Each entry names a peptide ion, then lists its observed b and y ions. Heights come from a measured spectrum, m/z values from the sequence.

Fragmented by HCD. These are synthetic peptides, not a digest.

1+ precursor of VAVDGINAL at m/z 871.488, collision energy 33
132.102;31 [y(1)], 171.113;999 [b(2)], 203.139;77 [y(2)], 270.181;323 [b(3)], 317.182;277 [y(3)]
385.208;860 [b(4)], 430.266;31 [y(4)], 442.230;599 [b(5)], 487.287;31 [y(5)], 555.314;184 [b(6)]
602.314;31 [y(6)], 669.357;138 [b(7)], 701.383;31 [y(7)], 740.394;246 [b(8)]

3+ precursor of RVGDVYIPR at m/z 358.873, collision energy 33
136.589;10 [y(2)++], 175.119;380 [y(1)], 256.177;10 [b(2)], 272.172;509 [y(2)], 313.198;50 [b(3)]
385.256;210 [y(3)], 428.225;999 [b(4)], 527.294;250 [b(5)], 548.319;220 [y(4)], 690.357;120 [b(6)]

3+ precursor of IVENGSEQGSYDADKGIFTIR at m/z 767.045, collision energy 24
175.119;20 [y(1)], 213.160;450 [b(2)], 342.202;90 [b(3)], 389.251;20 [y(3)], 417.763;20 [y(7)++]
456.245;30 [b(4)], 510.795;20 [y(9)++], 513.267;20 [b(5)], 536.319;40 [y(4)], 568.309;20 [y(10)++]
649.841;20 [y(11)++], 693.357;30 [y(12)++], 706.425;50 [y(6)], 721.867;200 [y(13)++], 729.341;80 [b(7)]
785.897;130 [y(14)++], 834.520;30 [y(7)], 850.418;130 [y(15)++], 893.934;120 [y(16)++], 914.421;10 [b(9)]
922.445;300 [y(17)++], 949.547;20 [y(8)], 979.466;460 [y(18)++], 1020.584;20 [y(9)], 1043.987;999 [y(19)++]
1093.522;110 [y(20)++], 1135.611;20 [y(10)], 1442.727;10 [y(13)]

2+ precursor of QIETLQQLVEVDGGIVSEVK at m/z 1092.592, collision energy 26
242.150;166 [b(2)], 246.181;83 [y(2)], 371.193;166 [b(3)], 462.256;416 [y(4)], 472.240;166 [b(4)]
561.324;250 [y(5)], 585.324;166 [b(5)], 713.383;250 [b(6)], 788.451;333 [y(8)], 841.441;250 [b(7)]
903.478;749 [y(9)], 954.525;333 [b(8)], 1002.547;500 [y(10)], 1053.594;333 [b(9)], 1131.589;999 [y(11)]
1182.636;166 [b(10)], 1230.658;666 [y(12)], 1281.705;166 [b(11)], 1343.742;416 [y(13)], 1471.800;250 [y(14)]
1599.859;166 [y(15)]

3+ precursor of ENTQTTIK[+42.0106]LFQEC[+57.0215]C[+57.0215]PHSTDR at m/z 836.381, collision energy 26
175.119;60 [y(1)], 244.093;100 [b(2)], 345.140;60 [b(3)], 356.672;50 [y(6)++], 478.226;160 [y(4)]
581.224;110 [y(9)++], 645.254;190 [y(10)++], 712.337;290 [y(6)], 718.788;679 [y(11)++], 775.330;430 [y(12)++]
818.388;430 [b(13)++], 860.383;999 [y(13)++], 872.368;190 [y(7)], 916.925;360 [y(14)++], 958.484;80 [b(8)]
967.448;559 [y(15)++], 1017.972;699 [y(16)++], 1032.399;150 [y(8)], 1058.975;70 [b(17)++], 1082.001;70 [y(17)++]
1132.525;200 [y(18)++], 1161.441;280 [y(9)], 1436.568;230 [y(11)]

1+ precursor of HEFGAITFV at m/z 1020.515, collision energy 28
267.109;539 [b(2)], 414.177;240 [b(3)], 471.199;120 [b(4)], 542.236;779 [b(5)], 655.320;999 [b(6)]
754.413;120 [y(7)], 756.367;420 [b(7)], 903.436;400 [b(8)]

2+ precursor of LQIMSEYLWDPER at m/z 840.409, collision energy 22
175.119;30 [y(1)], 242.150;999 [b(2)], 355.234;559 [b(3)], 401.214;599 [y(3)], 486.274;160 [b(4)]
516.241;629 [y(4)], 573.307;30 [b(5)], 702.321;669 [y(5)], 719.837;150 [y(11)++], 783.867;110 [y(12)++]
815.405;350 [y(6)], 865.412;190 [b(7)], 978.468;689 [y(7)], 1107.510;230 [y(8)], 1164.576;260 [b(9)]
1194.543;709 [y(9)], 1279.603;180 [b(10)], 1325.583;769 [y(10)], 1438.667;969 [y(11)]

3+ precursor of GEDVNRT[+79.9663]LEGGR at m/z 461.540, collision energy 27
175.119;30 [y(1)], 187.071;350 [b(2)], 232.140;20 [y(2)], 289.162;210 [y(3)], 302.098;160 [b(3)]
418.204;170 [y(4)], 434.705;40 [y(7)++], 483.208;50 [b(8)++], 491.727;280 [y(8)++], 531.289;60 [y(5)]
541.261;370 [y(9)++], 598.775;999 [y(10)++]

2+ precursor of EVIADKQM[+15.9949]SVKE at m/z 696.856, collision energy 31
148.060;111 [y(1)], 229.118;999 [b(2)], 276.155;740 [y(2)], 342.202;296 [b(3)], 375.224;74 [y(3)]
413.239;74 [b(4)], 462.256;74 [y(4)], 526.258;148 [y(9)++], 582.800;740 [y(10)++], 609.291;111 [y(5)]
623.329;111 [b(11)++], 632.334;222 [y(11)++], 656.361;185 [b(6)], 865.445;185 [y(7)], 980.472;259 [y(8)]
1051.509;555 [y(9)], 1117.556;185 [b(10)], 1164.593;259 [y(10)]